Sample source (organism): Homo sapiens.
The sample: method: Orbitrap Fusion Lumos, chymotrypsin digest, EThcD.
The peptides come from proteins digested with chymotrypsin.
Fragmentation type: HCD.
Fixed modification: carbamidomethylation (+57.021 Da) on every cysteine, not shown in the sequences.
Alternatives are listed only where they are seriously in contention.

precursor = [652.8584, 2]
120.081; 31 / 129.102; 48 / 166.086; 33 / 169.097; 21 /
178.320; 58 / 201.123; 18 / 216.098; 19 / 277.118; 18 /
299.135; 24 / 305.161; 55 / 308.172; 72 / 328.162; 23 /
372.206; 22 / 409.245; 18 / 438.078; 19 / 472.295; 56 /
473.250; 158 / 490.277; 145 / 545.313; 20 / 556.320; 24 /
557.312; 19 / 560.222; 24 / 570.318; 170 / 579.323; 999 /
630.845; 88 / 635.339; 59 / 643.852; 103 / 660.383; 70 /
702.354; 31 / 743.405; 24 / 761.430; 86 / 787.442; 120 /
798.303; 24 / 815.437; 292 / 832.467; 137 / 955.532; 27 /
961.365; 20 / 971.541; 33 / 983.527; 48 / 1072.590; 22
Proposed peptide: GASTRATGIPARF
Probability correct: 99%
Other contenders: none
Chemical formula: C56H93N19O17 | Monoisotopic mass: 1303.6997 Da | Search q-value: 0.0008 | Neutral mass: 1303.702 Da
Interpreted peaks: 166.086 (y(1)), 490.277 (y(4)), 660.383 (y(6)), 761.430 (y(7)), 832.467 (y(8)), 545.313 (y(10)(2+)), 216.098 (b(3)), 473.250 (b(5)), 702.354 (b(8)), 815.437 (b(9)), 983.527 (b(11)), 570.318 (b(12)(2+)), 305.161 (y(2)-NH3), 971.541 (y(9)-NH3), 1072.590 (y(10)-NH3), 299.135 (b(4)-H2O), 787.442 (a(9)), 955.532 (a(11)), 643.852 (parent-H2O(2+)), 169.097 (int. PA), 120.081 (imm. F)